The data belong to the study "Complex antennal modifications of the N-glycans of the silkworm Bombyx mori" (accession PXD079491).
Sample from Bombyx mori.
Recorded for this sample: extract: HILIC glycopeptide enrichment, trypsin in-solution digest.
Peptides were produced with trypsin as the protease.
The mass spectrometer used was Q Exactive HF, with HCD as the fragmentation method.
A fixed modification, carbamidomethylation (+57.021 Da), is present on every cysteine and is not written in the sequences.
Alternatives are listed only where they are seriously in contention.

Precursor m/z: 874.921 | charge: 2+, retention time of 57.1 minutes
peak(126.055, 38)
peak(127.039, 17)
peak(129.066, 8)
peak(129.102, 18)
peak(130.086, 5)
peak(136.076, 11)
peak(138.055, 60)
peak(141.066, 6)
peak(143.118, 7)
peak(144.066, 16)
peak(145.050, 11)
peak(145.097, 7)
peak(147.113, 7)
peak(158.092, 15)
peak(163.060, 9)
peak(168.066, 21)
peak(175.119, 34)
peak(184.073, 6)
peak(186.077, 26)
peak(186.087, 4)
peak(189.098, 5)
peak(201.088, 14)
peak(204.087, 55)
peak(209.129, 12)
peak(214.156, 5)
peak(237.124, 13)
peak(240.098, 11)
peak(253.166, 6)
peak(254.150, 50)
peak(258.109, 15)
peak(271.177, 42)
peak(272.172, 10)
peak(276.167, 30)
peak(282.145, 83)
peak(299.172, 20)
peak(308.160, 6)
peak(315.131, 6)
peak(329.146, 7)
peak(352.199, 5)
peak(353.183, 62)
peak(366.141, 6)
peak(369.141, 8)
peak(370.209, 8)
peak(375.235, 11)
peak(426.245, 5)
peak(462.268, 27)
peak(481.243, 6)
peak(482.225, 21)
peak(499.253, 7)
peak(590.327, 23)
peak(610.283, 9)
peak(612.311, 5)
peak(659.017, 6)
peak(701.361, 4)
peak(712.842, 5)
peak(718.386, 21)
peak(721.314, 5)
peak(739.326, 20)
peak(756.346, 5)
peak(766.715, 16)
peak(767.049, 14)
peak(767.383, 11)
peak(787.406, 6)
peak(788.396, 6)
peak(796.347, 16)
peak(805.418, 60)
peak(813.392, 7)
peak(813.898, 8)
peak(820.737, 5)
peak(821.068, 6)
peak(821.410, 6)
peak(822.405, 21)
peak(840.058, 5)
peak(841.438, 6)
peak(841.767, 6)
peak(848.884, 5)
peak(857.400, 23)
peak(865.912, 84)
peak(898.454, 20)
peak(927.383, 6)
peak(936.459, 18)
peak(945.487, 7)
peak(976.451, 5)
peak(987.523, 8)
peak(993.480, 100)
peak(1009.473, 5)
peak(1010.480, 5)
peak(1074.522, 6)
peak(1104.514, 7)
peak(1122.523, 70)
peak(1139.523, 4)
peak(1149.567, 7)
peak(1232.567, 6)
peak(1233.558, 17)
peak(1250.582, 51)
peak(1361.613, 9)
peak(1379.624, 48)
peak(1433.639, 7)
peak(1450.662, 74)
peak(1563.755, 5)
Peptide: unknown
Precursor neutral mass: 1747.827 Da